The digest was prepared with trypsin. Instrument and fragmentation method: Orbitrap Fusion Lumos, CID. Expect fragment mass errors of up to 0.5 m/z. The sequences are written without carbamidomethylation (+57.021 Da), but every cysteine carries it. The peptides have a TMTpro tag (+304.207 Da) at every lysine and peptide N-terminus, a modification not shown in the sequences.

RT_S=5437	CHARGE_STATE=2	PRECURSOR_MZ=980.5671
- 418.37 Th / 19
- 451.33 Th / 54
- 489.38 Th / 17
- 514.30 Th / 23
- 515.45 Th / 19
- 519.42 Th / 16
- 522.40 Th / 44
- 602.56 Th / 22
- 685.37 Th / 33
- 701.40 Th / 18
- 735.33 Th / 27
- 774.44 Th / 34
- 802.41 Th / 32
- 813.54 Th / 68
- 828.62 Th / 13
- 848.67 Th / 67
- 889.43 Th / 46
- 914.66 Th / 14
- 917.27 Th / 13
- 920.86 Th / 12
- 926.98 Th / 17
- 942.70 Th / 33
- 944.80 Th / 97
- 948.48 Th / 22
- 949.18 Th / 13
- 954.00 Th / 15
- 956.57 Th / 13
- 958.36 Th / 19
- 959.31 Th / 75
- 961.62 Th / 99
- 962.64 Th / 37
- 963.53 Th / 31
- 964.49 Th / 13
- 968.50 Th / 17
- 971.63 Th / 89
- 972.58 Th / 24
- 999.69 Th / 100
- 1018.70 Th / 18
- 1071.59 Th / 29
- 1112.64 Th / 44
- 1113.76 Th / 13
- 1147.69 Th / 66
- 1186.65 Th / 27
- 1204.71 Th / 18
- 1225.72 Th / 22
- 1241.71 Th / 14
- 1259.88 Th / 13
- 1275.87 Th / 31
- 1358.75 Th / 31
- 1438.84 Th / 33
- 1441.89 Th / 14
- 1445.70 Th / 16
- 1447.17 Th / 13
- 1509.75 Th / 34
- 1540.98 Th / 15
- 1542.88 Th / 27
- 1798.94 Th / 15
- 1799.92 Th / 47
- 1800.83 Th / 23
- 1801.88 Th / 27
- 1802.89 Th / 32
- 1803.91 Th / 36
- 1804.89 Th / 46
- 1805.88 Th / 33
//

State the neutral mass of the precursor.
1959.120 Da; that is (m/z − 1.00728) times 2.

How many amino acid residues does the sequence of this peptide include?
13 residues.

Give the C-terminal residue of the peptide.
Lysine, written K.

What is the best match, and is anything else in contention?
LTSELLGEGAYAK
Conf.: 0.99

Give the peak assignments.
999.69 (y7) | 961.62 (b6) | 971.63 (parent-H2O++) | 813.54 (y5) | 848.67 (b5) | 1147.69 (b8) | 451.33 (y1) | 1112.64 (y8) | 522.40 (y2) | 962.64 (b6 13C) | 1509.75 (b12) | 685.37 (y3) | 942.70 (y6) | 1438.84 (b11) | 1275.87 (b10) | 1542.88 (y12) | 735.33 (b4) | 1186.65 (b9-H2O) | 1225.72 (y9) | 418.37 (b1) | 1018.70 (b7) | 1204.71 (b9) | 519.42 (b2) | 1441.89 (y11) | 1113.76 (y8 13C)

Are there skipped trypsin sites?
The peptide contains none.

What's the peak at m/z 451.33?
The m/z 451.33 peak is y1, meaning the last residue (K), charge 1+.

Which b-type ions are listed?
b1, b2, b4, b5, b6, b7, b8, b9, b10, b11 and b12.